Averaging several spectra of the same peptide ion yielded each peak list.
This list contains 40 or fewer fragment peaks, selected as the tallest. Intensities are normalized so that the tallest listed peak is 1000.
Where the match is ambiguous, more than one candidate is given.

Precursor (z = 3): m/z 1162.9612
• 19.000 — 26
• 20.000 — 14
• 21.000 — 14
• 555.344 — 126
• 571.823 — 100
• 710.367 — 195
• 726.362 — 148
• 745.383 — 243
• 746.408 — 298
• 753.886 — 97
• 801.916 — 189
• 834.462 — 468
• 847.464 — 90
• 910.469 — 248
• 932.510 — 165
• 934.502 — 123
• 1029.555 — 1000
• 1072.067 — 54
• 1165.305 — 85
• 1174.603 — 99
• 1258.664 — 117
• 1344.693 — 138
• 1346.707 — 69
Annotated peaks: 555.34 b_6; 571.82 y_11 2+; 710.37 b_14 2+; 746.41 y_7; 753.89 b_15 2+; 834.46 y_16 2+; 910.47 b_18 2+; 932.51 y_9; 934.50 y_18 2+; 1029.56 y_10; 1072.07 b_21 2+; 1344.69 y_13
Best match: IVLAASGVDHDELVSIAEPLLSDIPSVSGTTRPK (0.90)
Chemical formula: C153H256N40O52
Theoretical neutral mass: 3485.8617 Da
Cleavages seen: 10 of 33
Residues the ladder does not order: I1-S6, G7-V14, A17-E18, P19-L21, S22-D23, S26-V27, S28-K34

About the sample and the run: This sample is of Zea mays origin. Fragmentation by CID.